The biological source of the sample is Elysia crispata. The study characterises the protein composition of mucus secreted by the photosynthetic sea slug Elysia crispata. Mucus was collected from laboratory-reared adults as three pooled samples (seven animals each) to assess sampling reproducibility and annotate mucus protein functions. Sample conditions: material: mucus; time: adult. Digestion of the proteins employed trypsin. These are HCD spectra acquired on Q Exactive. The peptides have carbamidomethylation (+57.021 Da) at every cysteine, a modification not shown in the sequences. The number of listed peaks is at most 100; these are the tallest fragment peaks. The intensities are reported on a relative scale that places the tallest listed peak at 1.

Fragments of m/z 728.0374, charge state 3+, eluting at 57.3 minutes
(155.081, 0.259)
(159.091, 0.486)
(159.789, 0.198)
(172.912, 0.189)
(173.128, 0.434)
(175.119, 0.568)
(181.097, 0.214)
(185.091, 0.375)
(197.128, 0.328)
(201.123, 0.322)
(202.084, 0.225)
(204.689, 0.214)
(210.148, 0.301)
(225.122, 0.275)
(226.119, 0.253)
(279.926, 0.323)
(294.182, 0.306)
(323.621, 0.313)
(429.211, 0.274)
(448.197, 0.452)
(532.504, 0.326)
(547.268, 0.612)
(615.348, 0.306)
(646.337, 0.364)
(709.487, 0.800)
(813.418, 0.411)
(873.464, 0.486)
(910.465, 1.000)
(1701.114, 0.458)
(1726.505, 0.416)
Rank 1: YFHVVVAGPSQSPYEGGLFK - 90%
Precursor mass error: +0.4 ppm
Intensity explained: 34%
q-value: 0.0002
Neutral mass: 2181.090 Da
Order taken from the database: Y1-H3, V6-G8, P9-S12, Y14-L18, F19-K20
Assigned peaks: 910.465 y8 | 547.268 b4 | 873.464 b8 | 448.197 b3 | 813.418 y7 | 646.337 b5 | 294.182 y2 | 226.119 int(AGP)